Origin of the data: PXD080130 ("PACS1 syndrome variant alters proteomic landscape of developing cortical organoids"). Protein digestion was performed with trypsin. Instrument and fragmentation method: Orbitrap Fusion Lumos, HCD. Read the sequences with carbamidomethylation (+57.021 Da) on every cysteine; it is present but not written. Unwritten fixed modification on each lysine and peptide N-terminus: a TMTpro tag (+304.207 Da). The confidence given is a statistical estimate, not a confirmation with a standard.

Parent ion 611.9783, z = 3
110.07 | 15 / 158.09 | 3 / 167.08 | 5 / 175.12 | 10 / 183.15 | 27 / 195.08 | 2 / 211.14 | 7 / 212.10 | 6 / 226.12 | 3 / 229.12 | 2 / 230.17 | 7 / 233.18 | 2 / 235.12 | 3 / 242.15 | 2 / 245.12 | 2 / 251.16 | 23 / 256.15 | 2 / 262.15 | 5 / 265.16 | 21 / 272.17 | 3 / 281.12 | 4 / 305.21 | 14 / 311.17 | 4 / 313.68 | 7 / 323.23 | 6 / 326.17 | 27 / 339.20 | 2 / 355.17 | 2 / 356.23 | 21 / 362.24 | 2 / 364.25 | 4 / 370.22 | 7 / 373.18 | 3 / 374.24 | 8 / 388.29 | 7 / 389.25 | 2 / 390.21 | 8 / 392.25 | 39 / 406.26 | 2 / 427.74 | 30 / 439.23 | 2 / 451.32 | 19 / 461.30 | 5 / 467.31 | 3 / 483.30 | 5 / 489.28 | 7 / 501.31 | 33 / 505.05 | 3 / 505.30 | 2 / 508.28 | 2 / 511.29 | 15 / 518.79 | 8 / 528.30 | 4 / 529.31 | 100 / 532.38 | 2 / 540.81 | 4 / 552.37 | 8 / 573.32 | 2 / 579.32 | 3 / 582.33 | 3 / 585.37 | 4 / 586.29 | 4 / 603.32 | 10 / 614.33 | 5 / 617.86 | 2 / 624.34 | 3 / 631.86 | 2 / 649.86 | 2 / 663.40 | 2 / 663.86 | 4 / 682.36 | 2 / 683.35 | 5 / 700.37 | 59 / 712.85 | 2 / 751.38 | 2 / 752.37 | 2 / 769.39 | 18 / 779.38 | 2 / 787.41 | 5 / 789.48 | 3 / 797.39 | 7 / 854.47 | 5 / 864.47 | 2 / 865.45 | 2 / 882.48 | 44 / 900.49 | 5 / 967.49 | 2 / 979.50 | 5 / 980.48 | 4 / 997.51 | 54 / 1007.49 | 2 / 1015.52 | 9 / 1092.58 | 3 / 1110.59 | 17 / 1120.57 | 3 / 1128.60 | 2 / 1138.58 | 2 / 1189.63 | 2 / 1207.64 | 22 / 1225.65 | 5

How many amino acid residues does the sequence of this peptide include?
A total of 13 residues.

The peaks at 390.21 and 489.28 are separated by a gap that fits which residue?
Observed difference: 99.07. Matching residue: valine (V). Residue mass: 99.07.

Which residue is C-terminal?
Arginine (R)

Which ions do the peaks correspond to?
imm H = 110.07, y1-NH3 = 158.09, y1 = 175.12, PL-CO internal = 183.15, PL internal = 211.14, PN internal = 212.10, LD internal = 229.12, HP internal = 235.12, y2-NH3 = 245.12, b2-H2O^2 = 256.15, y2 = 262.15, b2^2 = 265.16, cleaved tag = 305.21, PNV internal = 311.17, b3^2 = 313.68, PLD internal = 326.17, a1 = 364.25, b4^2 = 370.22, y3-NH3 = 373.18, y3 = 390.21, b1 = 392.25, b5^2 = 427.74, PNVQ internal = 439.23, y4 = 489.28, a2 = 501.31, b2-H2O = 511.29, b7-H3PO4^2 = 518.79, b2 = 529.31, parent-H3PO4^3 = 579.32, y5-NH3 = 586.29, y5 = 603.32, b9-H3PO4^2 = 624.34, y6-H2O = 682.36, y6-NH3 = 683.35, y6 = 700.37, y7-H3PO4 = 769.39, b5 = 854.47, y8-H3PO4 = 882.48, y9-H3PO4 = 997.51, y10-H3PO4 = 1110.59, y11-H3PO4 = 1207.64

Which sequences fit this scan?
SHPLDLS[Phospho]PNVQSR
P(correct): 0.99

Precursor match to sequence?
Calculated m/z 611.9775 implies an error of +1.3 ppm.

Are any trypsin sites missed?
No site was missed.

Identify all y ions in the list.
y1, y2, y3, y4, y5 and y6.

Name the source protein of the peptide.
Arf-GAP with SH3 domain, ANK repeat and PH domain-containing protein 1 (ASAP1, Q9ULH1), residues 1021 to 1033.